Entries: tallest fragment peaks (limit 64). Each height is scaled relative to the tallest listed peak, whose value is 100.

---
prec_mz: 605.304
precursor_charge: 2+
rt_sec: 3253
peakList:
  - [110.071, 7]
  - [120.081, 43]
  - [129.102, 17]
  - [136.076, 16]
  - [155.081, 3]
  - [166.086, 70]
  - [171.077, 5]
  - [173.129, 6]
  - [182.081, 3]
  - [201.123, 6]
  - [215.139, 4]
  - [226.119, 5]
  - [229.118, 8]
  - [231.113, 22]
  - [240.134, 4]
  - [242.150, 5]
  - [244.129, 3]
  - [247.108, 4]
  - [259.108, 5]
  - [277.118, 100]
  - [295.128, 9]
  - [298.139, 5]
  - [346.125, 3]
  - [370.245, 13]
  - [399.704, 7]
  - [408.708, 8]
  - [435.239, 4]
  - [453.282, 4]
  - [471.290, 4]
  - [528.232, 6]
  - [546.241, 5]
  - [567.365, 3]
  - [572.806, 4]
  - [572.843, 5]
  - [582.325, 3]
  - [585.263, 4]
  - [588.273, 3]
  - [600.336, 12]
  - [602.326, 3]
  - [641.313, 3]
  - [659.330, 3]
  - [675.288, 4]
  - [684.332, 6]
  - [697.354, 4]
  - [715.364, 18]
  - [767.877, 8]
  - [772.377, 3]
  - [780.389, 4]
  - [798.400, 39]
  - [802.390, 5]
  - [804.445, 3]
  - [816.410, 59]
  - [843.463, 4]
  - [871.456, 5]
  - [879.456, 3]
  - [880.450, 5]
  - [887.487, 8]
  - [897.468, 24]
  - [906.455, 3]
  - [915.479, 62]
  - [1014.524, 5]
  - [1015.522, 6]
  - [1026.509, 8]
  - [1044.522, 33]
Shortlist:
- KQITEDTVEF, very strong, 99%
Mods: none | Monoisotopic mass: 1208.5925 Da | Bonds covered: 7 of 9 | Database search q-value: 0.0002 | Source protein: ATP-binding cassette sub-family D member 3 (ABCD3, P28288) | Position in protein: 648-657 | Taxon: Homo sapiens
Interpreted peaks: imm F = 120.081 | y1 = 166.086 | int(TV-CO) = 173.129 | int(TV) = 201.123 | int(IT) = 215.139 | int(VE) = 229.118 | b2-NH3 = 240.134 | int(QI) = 242.150 | y2-H2O = 277.118 | y2 = 295.128 | int(TED) = 346.125 | b3 = 370.245 | b7-H2O++ = 399.704 | b7++ = 408.708 | b4-H2O = 453.282 | b4 = 471.290 | b5-H2O = 582.325 | b5 = 600.336 | b6-H2O = 697.354 | b6 = 715.364 | b7-H2O = 798.400 | b7 = 816.410 | a8 = 887.487 | b8-H2O = 897.468 | b8 = 915.479 | b9-H2O = 1026.509 | b9 = 1044.522

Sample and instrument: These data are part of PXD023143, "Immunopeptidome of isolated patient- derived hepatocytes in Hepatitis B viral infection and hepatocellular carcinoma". The sample was sourced from Homo sapiens. Conditions of this sample: extract: HLA-I bound peptides (immunoprecipitation). Sample preparation did not include digestion with a protease. Instrument: Orbitrap Fusion Lumos (fragmentation by HCD).